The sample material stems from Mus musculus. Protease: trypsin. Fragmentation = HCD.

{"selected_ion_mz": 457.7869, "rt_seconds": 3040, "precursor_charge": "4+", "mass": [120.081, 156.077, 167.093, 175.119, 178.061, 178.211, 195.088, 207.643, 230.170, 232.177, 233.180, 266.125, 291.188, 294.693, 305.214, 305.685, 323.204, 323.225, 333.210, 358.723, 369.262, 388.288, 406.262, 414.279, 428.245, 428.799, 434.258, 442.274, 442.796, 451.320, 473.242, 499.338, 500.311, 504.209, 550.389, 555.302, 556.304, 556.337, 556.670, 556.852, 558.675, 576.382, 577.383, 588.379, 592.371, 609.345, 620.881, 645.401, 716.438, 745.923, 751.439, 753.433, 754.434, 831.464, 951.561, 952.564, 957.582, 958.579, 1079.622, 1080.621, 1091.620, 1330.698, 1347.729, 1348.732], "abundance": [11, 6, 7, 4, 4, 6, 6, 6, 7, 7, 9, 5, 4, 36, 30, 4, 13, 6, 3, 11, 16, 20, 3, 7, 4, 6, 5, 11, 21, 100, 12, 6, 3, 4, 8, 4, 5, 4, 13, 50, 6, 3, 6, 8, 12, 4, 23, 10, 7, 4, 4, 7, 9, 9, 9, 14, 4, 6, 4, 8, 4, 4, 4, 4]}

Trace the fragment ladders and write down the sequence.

The precursor ion (m/z 457.7869, charge 4+) has a neutral mass of 1827.118 Da.

In the y series, reading runs from the C-terminus and begins at water plus a proton (19.018):
y1 451.320: +432.302 = K(+304.21)
y2 588.379: +137.059 = H
y3 645.401: +57.022 = G
y4 716.438: +71.037 = A
y5 831.464: +115.026 = D
y7 1091.620: +260.156 = possibly F + L/I (order not shown)
From the last y ion up to MH+: 736.51 = K(+304.21) with the terminal +304.21

That gives [+304.2071]-K[+304.2071](260.156 Da)DAGHK[+304.2071]; these steps do not settle the rest.

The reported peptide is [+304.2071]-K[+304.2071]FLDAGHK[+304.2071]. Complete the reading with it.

- FL: calculated 260.152, observed 260.156
Peptide mass: 1827.119 Da (calculated).

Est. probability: 99%
Peak labels:
y1+ 451.32
y2+ 588.38
y2++ 294.69
y3+ 645.40
y3++ 323.20
y4+ 716.44
y4++ 358.72
y5+ 831.46
y7+ 1091.62
b1++ 369.26
b2++ 442.80
b3++ 499.34
b4++ 556.85
b5++ 592.37
b6++ 620.88
internal GH-CO 167.09
internal GH 195.09
internal AGH 266.13
imm F 120.08
tag ion 305.21